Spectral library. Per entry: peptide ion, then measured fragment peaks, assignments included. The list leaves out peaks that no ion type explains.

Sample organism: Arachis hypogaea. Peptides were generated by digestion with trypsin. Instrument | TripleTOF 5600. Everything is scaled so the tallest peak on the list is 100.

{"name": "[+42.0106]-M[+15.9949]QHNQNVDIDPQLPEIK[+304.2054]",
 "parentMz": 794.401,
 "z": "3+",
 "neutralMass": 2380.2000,
 "masses": [1025.404,846.386,790.497,697.280,569.219,564.401,508.230,455.172,451.317,391.175,190.055,110.070],
 "heights": [21,17,100,20,20,23,12,43,66,13,23,30],
 "label": ["b8","b7-CH4SO","y4","b5","b4","y2","int QHNQ","b3","y1","b3-CH4SO","b1","imm H"]}
Estimated confidence: 99%

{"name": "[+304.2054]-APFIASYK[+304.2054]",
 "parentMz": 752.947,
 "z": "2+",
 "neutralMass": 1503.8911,
 "masses": [1129.660,772.459,701.411,614.383,451.320,376.244,305.215],
 "heights": [48,22,38,16,72,100,40],
 "label": ["y7","y4","y3","y2","y1","b1","intact tag"]}
Estimated confidence: 95%

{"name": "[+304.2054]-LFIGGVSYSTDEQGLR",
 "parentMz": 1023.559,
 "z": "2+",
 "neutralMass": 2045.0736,
 "masses": [1481.715,1368.643,1311.596,1068.505,905.437,792.487,735.458,678.449,537.369,473.287,418.292,175.120],
 "heights": [18,35,25,20,22,16,22,46,23,28,100,25],
 "label": ["y14","y13","y12","y9","y8","b5","b4","b3","a2","y4","b1","y1"]}
Estimated confidence: 99%

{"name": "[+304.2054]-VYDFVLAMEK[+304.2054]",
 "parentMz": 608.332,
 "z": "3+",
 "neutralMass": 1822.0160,
 "masses": [1041.594,928.515,829.431,782.448,711.414,580.353,562.347,451.315,404.274,376.290,305.210,136.077],
 "heights": [19,12,59,23,24,30,19,100,54,12,37,21],
 "label": ["b6","b5","b4","y4","y3","y2","y2-H2O","y1","b1","a1","intact tag","imm Y"]}
Estimated confidence: 99%

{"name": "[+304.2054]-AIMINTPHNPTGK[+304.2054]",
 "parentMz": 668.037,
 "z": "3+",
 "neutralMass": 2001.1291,
 "masses": [948.541,847.494,820.481,706.434,620.372,508.339,489.336,451.315,376.253,305.214,110.073],
 "heights": [46,56,33,80,44,33,96,56,45,44,100],
 "label": ["b6","b5","y5","y4","b3","y2","b2","y1","b1","intact tag","imm H"]}
Estimated confidence: 99%

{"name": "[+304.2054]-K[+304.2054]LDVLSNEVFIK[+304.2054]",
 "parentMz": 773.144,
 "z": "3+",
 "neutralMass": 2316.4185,
 "masses": [2317.413,1507.882,1378.833,1246.792,965.621,810.540,803.978,737.521,711.458,589.384,564.407,532.849,451.315,305.210],
 "heights": [100,33,13,7,5,9,13,5,19,7,15,13,35,15],
 "label": ["precursor","b8","b7","b6-H2O","b3","y4","b9++","b1","y3","b5++","y2","b4++","y1","intact tag"]}
Estimated confidence: 99%